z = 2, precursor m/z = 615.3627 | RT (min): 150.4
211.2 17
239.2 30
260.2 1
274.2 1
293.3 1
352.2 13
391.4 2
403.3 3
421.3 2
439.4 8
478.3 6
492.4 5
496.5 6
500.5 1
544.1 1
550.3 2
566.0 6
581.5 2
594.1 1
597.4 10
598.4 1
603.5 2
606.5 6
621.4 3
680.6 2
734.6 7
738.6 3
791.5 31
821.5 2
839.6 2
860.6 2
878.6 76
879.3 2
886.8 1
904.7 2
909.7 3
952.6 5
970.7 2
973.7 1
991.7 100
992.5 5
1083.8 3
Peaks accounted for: a2 at 211.2 | b2 at 239.2 | b3 at 352.2 | y3 at 391.4 | b4-H2O at 421.3 | b4 at 439.4 | b5-H2O at 478.3 | y4 at 492.4 | a6 at 581.5 | y5-H2O at 603.5 | p-H2O++ at 606.5 | y5 at 621.4 | y6 at 734.6 | b7 at 738.6 | y7 at 791.5 | b8-H2O at 821.5 | b8 at 839.6 | y8-H2O at 860.6 | y8 at 878.6 | b9-H2O at 952.6 | b9 at 970.7 | y9 at 991.7 | y9 13C at 992.5 | b10 at 1083.8
Leading candidate: [+26.0157]-VLISGIETMIK [70%]

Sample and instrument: Organism: Bacillus subtilis subsp. subtilis str. 168. Experimental condition: strain: 168 trp+; material: cells; extract: trypsin digest; method: LTQ Orbitrap Elite, CID. Proteins were cut into peptides with trypsin. The technique used to fragment the peptides was CID. Fragment tolerance: 0.5 m/z.